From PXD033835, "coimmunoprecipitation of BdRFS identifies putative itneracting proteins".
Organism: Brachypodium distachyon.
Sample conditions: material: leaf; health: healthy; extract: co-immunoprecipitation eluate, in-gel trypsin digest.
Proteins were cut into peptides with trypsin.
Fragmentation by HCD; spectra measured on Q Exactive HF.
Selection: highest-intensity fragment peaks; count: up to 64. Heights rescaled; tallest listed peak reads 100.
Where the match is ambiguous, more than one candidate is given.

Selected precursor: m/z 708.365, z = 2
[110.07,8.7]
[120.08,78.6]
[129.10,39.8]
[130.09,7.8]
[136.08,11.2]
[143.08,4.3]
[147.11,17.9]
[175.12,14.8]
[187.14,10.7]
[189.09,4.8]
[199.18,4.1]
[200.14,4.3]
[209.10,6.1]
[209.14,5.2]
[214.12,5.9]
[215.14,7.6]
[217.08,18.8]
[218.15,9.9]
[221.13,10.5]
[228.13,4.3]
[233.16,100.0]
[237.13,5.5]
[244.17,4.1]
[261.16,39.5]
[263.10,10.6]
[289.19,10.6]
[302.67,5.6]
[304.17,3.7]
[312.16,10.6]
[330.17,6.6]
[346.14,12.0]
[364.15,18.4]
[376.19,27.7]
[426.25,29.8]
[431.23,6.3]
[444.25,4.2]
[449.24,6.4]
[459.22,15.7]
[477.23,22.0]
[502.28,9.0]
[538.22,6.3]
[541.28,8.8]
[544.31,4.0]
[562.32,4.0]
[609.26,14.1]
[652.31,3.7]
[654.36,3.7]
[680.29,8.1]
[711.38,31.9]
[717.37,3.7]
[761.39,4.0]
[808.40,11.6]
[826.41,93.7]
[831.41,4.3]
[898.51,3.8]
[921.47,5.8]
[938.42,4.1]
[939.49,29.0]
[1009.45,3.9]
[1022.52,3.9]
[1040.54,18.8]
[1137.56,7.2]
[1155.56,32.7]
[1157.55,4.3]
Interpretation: LFDTLDGLDHAAK (very high)
Modifications: none | Elemental formula: C63H98N16O21 | Calculated mass: 1414.7092 Da | Share of listed intensity explained: 82% | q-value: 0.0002 | From protein: Oxygen-evolving enhancer protein 3, chloroplastic (BRADI_1g25430v3, A0A2K2DL07) | Protein positions: 232-244 | Taxon: Brachypodium distachyon | Precursor neutral mass: 1414.715 Da
Assignments:
  110.07 immonium H
  120.08 immonium F
  129.10 y(1)-H2O
  130.09 y(1)-NH3
  143.08 int. AA
  147.11 y(1)
  187.14 int. TL-CO
  189.09 int. DT-CO
  200.14 y(2)-H2O
  209.10 int. HA
  215.14 int. TL
  217.08 int. DT
  218.15 y(2)
  233.16 a(2)
  261.16 b(2)
  263.10 int. FD
  289.19 y(3)
  312.16 int. DTL-H2O
  330.17 int. DTL
  346.14 int. FDT-H2O
  364.15 int. FDT
  376.19 b(3)
  426.25 y(4)
  449.24 a(4)
  459.22 b(4)-H2O
  477.23 b(4)
  541.28 y(5)
  654.36 y(6)
  711.38 y(7)
  808.40 y(8)-H2O
  826.41 y(8)
  921.47 y(9)-H2O
  939.49 y(9)
  1040.54 y(10)
  1137.56 y(11)-H2O
  1155.56 y(11)